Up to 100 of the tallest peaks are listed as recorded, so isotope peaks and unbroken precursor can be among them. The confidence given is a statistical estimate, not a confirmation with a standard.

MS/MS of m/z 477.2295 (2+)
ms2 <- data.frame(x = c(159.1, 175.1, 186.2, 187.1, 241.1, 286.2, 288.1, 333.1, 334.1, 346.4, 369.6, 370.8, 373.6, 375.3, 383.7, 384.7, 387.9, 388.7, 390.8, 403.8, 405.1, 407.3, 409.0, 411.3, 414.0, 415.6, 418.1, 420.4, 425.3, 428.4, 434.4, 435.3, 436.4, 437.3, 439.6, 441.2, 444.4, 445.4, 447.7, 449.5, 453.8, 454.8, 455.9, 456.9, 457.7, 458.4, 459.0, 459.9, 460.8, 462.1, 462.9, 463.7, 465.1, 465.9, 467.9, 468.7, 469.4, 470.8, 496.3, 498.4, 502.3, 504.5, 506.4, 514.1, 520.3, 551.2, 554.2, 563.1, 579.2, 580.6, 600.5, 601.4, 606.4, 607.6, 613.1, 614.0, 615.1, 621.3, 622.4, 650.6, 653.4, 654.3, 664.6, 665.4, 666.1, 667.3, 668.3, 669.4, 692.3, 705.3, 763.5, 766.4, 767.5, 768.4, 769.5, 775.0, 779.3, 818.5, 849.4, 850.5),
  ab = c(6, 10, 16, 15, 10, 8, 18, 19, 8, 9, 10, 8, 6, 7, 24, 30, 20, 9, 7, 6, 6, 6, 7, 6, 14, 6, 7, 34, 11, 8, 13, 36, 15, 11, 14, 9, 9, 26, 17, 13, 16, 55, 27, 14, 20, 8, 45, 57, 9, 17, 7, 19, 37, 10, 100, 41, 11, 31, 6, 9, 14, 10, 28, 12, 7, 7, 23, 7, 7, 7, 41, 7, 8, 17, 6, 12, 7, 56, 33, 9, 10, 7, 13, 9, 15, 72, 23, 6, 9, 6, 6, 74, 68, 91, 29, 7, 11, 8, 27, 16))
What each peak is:
* 175.1 = y1 +R
* 288.1 = y2 +L
* 435.3 = y3 +F
* 506.4 = y4 +A
* 621.3 = y5 +D
* 768.4 = y6 +M[Oxidation]
* 420.4 = y7++ +A
* 186.2 = b2 +NA
* 333.1 = b3 +M[Oxidation]
* 666.1 = b6 +DAF
* 779.3 = b7 +L
* 467.9 = precursor-H2O++
* 436.4 = y3 isotope
* 769.5 = y6 isotope
Rank 1: NAM[Oxidation]DAFLR (0.99)
PTMs: oxidation on M3
Calculated monoisotopic mass: 952.4437 Da
Bond coverage: 7 of 7
Protein match: Stress-response A/B barrel domain-containing protein (KP509_17G078000, A0A8T2SXL4)
Residues: 143-150
Protein's organism: Ceratopteris richardii
Order not shown by the fragments: none

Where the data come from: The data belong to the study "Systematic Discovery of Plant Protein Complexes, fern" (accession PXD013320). The analysed material came from Ceratopteris richardii. Experimental condition: run type: fraction series; material: frond extract; extract: native extract, size exclusion chromatography. Digested with trypsin. Spectra were acquired on Orbitrap Fusion. Fragment masses are of low resolution, good to about 0.5 m/z.